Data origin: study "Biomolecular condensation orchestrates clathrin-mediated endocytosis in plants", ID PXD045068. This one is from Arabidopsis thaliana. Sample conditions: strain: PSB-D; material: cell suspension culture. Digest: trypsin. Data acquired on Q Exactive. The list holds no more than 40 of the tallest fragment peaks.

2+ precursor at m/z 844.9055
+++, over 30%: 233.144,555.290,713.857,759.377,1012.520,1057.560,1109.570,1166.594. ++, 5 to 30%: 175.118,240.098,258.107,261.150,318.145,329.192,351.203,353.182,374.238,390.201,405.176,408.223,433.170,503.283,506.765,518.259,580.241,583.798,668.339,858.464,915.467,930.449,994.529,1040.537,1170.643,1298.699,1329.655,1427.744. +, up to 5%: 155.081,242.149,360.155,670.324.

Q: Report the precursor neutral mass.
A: By the relation M = (m/z − 1.00728) × 2, M is 1687.796 Da.

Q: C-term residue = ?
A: Arginine (R).

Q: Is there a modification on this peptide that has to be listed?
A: Nope.

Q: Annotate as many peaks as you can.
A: 155.081 int. GP, 175.118 y1, 318.145 int. PYG, 329.192 y3, 351.203 int. PPGV, 360.155 b3, 408.223 int. PGVPG, 433.170 int. DPYG, 506.765 y10++, 555.290 y11++, 580.241 b5, 583.798 y12++, 713.857 y14++, 759.377 y7, 915.467 y9, 1012.520 y10, 1109.570 y11, 1166.594 y12, 1329.655 y13

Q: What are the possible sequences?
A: FDPYGPPGVPGFEPGR
Assignment confidence: 99%
Probable co-eluting peptide: LFEQIQANQLENLK, charge 2, m/z 844.45; its peaks: 374.238 y3, 390.201 b3, 503.283 y4, 518.259 b4, 858.464 y7, 1057.560 y9, 1170.643 y10, 1298.699 y11, 1427.744 y12